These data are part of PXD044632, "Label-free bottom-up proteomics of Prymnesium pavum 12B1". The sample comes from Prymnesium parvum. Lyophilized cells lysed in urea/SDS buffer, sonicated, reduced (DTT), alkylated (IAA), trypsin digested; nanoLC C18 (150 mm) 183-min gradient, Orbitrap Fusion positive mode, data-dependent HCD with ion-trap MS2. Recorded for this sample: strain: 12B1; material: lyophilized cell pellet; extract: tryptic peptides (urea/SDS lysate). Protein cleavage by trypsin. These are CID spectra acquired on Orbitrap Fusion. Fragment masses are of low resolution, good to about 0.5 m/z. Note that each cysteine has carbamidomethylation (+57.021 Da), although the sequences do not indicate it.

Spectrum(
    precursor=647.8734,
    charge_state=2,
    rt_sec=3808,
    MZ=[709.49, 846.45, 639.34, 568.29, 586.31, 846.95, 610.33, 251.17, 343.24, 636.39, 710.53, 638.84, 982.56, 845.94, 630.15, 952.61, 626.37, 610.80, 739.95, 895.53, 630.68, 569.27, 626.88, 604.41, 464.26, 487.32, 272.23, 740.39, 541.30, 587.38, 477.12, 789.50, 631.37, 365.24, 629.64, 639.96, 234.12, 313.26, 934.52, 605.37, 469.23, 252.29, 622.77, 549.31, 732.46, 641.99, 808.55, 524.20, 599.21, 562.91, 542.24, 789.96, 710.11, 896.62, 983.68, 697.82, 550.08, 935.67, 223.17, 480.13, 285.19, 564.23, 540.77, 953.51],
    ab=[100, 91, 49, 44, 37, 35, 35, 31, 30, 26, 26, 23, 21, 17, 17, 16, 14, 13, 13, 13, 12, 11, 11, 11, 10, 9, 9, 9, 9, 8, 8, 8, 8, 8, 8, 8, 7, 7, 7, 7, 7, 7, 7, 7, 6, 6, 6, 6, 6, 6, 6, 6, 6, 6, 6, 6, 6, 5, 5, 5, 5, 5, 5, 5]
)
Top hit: AAAVSSVPLGVAPR
ID confidence: confident, 99%
Mods: none
Molecular formula: C57H99N17O17
Calculated monoisotopic mass: 1293.7405 Da
Share of listed intensity explained: 42%
Bonds covered: 7 of 13
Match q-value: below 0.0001
From protein: Uncharacterized protein (AB1Y20_009794, A0AB34K5G0)
Taxon: Prymnesium parvum
Measured neutral mass: 1293.732 Da
Annotated peaks:
272.23 → y2
343.24 → y3
709.49 → y7
808.55 → y8
895.53 → y9
982.56 → y10
541.30 → y11²⁺
313.26 → b4
487.32 → b6
586.31 → b7
952.61 → b11
469.23 → b6-H2O
568.29 → b7-H2O
934.52 → b11-H2O
285.19 → a4
639.34 → prec-H2O²⁺
569.27 → b7-H2O 13C
587.38 → b7 13C
896.62 → y9 13C
935.67 → b11-H2O 13C
953.51 → b11 13C
983.68 → y10 13C